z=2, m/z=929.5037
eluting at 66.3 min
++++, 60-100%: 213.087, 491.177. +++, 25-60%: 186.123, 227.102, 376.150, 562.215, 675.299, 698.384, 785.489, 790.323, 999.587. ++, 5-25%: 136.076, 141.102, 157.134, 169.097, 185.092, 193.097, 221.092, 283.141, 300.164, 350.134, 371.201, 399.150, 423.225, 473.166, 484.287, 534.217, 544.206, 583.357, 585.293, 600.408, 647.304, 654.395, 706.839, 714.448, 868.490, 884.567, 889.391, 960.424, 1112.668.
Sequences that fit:
#1 LAPDYDALDVANK(+57.02)IGII: long shot, 35%
Observed mass: 1856.993 Da
Peaks accounted for: 136.076 -> imm. Y; 157.134 -> a2; 350.134 -> int. YDA; 371.201 -> int. ANK(+57.02); 376.150 -> int. PDY; 484.287 -> int. ANK(+57.02)I; 491.177 -> int. PDYD; 562.215 -> int. PDYDA; 600.408 -> y5; 647.304 -> a6; 675.299 -> b6; 714.448 -> y6; 785.489 -> y7; 999.587 -> y9; 1112.668 -> y10

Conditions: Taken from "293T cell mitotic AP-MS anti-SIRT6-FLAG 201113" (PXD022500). The sample comes from Homo sapiens. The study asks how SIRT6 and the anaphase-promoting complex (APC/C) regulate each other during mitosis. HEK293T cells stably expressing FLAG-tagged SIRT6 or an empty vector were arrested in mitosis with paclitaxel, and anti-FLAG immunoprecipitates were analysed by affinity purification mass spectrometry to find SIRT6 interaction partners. The sample: strain: HEK293T; material: cells; treatment: paclitaxel (mitotic arrest); time: mitosis; medium: DMEM with 10% fetal bovine serum; extract: anti-FLAG immunoprecipitation, in-gel digest. Cleaved with trypsin. The peptide ions were fragmented by HCD; the mass spectrometer was Q Exactive HF.